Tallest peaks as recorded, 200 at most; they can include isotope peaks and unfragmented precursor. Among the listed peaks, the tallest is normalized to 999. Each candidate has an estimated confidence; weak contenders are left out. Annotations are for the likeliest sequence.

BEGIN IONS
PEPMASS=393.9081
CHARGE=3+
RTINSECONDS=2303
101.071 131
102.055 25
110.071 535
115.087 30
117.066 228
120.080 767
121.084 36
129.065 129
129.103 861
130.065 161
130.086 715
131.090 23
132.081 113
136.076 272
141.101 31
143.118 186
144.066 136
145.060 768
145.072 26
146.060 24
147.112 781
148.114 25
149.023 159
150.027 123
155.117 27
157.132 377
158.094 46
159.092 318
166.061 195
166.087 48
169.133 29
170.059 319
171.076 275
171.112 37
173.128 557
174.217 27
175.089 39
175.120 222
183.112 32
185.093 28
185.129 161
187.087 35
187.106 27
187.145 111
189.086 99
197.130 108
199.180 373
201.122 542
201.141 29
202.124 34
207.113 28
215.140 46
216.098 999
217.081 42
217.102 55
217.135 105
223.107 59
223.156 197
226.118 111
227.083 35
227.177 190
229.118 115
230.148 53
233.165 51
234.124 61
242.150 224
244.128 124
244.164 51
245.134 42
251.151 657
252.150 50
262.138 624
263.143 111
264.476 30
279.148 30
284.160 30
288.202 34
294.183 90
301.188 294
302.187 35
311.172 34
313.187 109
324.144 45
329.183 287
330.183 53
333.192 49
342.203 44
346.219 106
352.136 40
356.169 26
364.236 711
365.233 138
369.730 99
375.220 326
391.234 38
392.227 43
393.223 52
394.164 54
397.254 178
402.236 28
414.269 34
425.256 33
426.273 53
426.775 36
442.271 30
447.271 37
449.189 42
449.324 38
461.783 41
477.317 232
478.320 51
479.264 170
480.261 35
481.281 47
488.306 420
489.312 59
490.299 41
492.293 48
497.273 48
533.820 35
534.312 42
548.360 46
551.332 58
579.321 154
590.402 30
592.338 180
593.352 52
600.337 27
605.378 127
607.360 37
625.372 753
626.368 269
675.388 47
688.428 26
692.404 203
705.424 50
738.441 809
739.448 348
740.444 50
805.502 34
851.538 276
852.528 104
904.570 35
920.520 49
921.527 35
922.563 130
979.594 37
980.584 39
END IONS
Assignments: y1 147.112; y2 262.138; y3 375.220; y4 488.306; y5 625.372; y5^2+ 313.187; y6 738.441; y6^2+ 369.730; y7 851.538; y7^2+ 426.273; y8 922.563; y8^2+ 461.783; y9 979.594; y9^2+ 490.299; y10^2+ 533.820; b2 201.122; b4 329.183; b5 442.271; b7 692.404; b8 805.502; y1-18 129.103; y1-17 130.086; y2-18 244.128; y5-18 607.360; y8-18 904.570; b2-18 183.112; b4-18 311.172; a2 173.128; a3 230.148; a4 301.188; a5 414.269; int. SGA 216.098; int. GAI 242.150; int. LID 342.203; int. ILH 364.236; int. ILHL 477.317; imm. H 110.071; y1-17 13C 131.090; y1 13C 148.114; b2 13C 202.124; int. SGA 13C 217.102; y2-18 13C 245.134; y2 13C 263.143; b4 13C 330.183; y7^2+ 13C 426.775; int. ILHL 13C 478.320; y4 13C 489.312; y6 13C 739.448
Proposed peptides:
  ISGAILHLIDK (firm)
Modifications: none; Calculated mass: 1178.7023 Da; Matched intensity: 52%; Bond coverage: 10 of 10; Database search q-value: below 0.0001

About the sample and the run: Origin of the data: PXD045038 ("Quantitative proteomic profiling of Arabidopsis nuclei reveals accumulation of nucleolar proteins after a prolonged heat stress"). The origin of the sample is Arabidopsis thaliana. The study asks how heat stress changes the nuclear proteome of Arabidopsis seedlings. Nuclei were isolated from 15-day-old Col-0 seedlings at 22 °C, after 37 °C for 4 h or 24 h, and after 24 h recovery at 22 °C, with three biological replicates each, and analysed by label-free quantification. Recorded for this sample: strain: Col-0; material: seedling nuclei; time: 15-day-old seedlings; medium: MS medium with 1% sucrose; extract: nuclear protein extract. Protease: trypsin. Spectra were acquired on Q Exactive Plus.